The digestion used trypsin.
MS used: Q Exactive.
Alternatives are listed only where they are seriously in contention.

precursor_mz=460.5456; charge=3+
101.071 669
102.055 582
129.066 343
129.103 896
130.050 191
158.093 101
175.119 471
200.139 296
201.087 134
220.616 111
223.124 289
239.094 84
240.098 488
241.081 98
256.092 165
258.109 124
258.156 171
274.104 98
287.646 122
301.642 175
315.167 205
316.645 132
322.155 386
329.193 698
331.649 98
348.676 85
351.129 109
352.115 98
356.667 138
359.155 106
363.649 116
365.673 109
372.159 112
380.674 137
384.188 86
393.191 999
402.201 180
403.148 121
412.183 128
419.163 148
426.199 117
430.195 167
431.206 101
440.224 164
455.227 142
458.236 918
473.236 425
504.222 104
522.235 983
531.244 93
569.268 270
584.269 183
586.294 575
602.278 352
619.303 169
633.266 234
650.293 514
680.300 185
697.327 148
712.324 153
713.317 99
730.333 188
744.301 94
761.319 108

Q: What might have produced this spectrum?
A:
- AKDSAEQQEAM(ox)R - 98%

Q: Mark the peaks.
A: 101.071 -> imm(Q) | 102.055 -> imm(E) | 158.093 -> y1-NH3 | 175.119 -> y1 | 200.139 -> b2 | 201.087 -> internal AE | 240.098 -> internal EQ-H2O | 256.092 -> internal DSA-H2O | 258.109 -> internal EQ | 258.156 -> y2-CH4SO | 274.104 -> internal DSA | 301.642 -> b6^2 | 315.167 -> b3 | 316.645 -> y5-H2O^2 | 322.155 -> y2 | 329.193 -> y3-CH4SO | 356.667 -> b7-H2O^2 | 365.673 -> b7^2 | 380.674 -> y6-H2O^2 | 384.188 -> b4-H2O | 393.191 -> y3 | 402.201 -> b4 | 403.148 -> internal DSAE | 455.227 -> b5-H2O | 458.236 -> y4-CH4SO | 473.236 -> b5 | 504.222 -> y4-H2O | 522.235 -> y4 | 584.269 -> b6-H2O | 586.294 -> y5-CH4SO | 602.278 -> b6 | 633.266 -> y5-NH3 | 650.293 -> y5 | 712.324 -> b7-H2O | 713.317 -> b7-NH3 | 730.333 -> b7 | 761.319 -> y6-NH3